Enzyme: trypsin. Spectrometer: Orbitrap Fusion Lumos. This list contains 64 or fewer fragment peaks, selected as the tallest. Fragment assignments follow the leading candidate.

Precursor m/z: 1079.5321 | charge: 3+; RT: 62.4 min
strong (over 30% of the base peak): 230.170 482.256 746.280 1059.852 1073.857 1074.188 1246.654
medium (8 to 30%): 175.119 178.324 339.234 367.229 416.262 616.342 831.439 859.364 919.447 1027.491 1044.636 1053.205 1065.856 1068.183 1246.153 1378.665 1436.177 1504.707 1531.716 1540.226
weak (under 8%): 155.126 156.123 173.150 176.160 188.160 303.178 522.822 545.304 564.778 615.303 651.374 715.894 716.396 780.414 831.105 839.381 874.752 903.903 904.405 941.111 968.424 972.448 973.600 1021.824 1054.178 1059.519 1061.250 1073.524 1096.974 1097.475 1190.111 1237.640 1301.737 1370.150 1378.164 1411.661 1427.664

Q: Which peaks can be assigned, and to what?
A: 175.119: y1, 303.178: y2, 416.262: y3, 545.304: y4, 616.342: y5, 973.600: y6, 1044.636: y7, 522.822: y7^2+, 1301.737: y9, 651.374: y9^2+, 715.894: y10^2+, 780.414: y11^2+, 1246.153: y18^2+, 1378.164: y20^2+, 367.229: b1, 482.256: b2, 746.280: b4, 859.364: b5, 972.448: b6, 564.778: b7^2+, 839.381: b11^2+, 903.903: b12^2+, 968.424: b13^2+, 1096.974: b15^2+, 1237.640: y18-NH3^2+, 339.234: a1, 1073.524: prec-H2O^3+, 1073.857: prec-NH3^3+, 230.170: cleaved tag, 716.396: y10^2+ isotope, 904.405: b12^2+ isotope, 1074.188: prec-NH3^3+ isotope, 1097.475: b15^2+ isotope, 1246.654: y18^2+ isotope

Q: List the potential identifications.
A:
- (tmt)-HDC(mmts)DLLREQYEEEQEAK(tmt)AELQR, probability 99%